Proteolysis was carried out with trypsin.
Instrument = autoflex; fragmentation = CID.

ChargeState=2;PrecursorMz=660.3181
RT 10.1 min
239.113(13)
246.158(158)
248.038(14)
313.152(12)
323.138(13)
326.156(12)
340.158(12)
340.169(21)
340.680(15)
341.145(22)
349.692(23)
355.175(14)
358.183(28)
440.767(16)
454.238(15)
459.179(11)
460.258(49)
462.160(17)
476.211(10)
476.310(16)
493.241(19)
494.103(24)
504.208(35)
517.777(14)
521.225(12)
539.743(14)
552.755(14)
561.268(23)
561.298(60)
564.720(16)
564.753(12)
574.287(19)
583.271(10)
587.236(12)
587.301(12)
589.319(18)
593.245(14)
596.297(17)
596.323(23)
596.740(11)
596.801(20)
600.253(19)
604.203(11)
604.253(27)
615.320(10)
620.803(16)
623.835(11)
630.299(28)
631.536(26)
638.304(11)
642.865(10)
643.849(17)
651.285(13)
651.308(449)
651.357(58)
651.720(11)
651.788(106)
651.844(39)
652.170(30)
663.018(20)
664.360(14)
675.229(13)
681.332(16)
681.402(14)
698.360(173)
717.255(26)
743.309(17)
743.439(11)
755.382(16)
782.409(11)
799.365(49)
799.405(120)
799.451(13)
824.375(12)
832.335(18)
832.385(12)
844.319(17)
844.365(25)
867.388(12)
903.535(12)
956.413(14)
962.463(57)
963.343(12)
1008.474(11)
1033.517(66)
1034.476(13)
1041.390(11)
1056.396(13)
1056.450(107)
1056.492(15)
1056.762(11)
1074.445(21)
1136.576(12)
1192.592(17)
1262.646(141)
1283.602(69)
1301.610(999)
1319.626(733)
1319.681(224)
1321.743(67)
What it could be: {"QGTAYTHTVDAR": 0.99}
Mods: none
Chemical formula: C55H86N18O20
Calculated monoisotopic mass: 1318.6266 Da
Mass error: -3.7 ppm
Share of listed intensity explained: 26%
Bond coverage: 8 of 11
Residues the ladder does not order: G2-T3, V9-D10, A11-R12
Annotation:
y2: 246.16
b4-18: 340.16
y6-18^2: 340.68
b4-17: 341.15
y4: 460.26
a5: 493.24
b5-17: 504.21
b5: 521.23
y5: 561.30
b11-17^2: 564.75
y11^2: 596.30
y11^2 isotope: 596.80
parent-18^2: 651.31
y6-17: 681.33
y6: 698.36
y7: 799.41
y8: 962.46
y9: 1033.52
b10-18: 1056.49